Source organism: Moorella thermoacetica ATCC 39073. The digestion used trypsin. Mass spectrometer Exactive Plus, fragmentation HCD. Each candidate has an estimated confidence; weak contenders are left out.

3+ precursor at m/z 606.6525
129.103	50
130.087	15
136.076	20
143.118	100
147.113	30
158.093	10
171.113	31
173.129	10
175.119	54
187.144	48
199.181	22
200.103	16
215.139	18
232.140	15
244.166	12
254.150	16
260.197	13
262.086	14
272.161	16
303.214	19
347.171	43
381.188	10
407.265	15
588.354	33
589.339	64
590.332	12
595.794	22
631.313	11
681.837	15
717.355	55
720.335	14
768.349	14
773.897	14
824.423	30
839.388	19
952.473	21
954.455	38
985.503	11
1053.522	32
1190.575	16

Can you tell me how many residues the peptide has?
Number of residues: 16.

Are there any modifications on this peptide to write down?
None to report.

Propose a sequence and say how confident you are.
GITIATAHVEYETEKR, probability 99%

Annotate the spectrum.
ion	m/z
Y immonium	136.08
a2	143.12
y1-NH3	158.09
b2	171.11
y1	175.12
int IT-CO	187.14
int IT	215.14
a3	244.17
b3-H2O	254.15
b3	272.16
y2	303.21
int ATAH	381.19
y9^2+	595.79
y10^2+	631.31
y11^2+	681.84
y12^2+	717.36
y13^2+	773.90
y14^2+	824.42
y7	954.46
y8	1053.52
y9	1190.58

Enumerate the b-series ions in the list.
b2 and b3.

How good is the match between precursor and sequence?
Theory gives m/z 606.6513; the error is then +2.1 ppm.

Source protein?
Elongation factor Tu (tuf, Q2RFP5), residues 60 to 75; it is shared, with other genes numbering 1.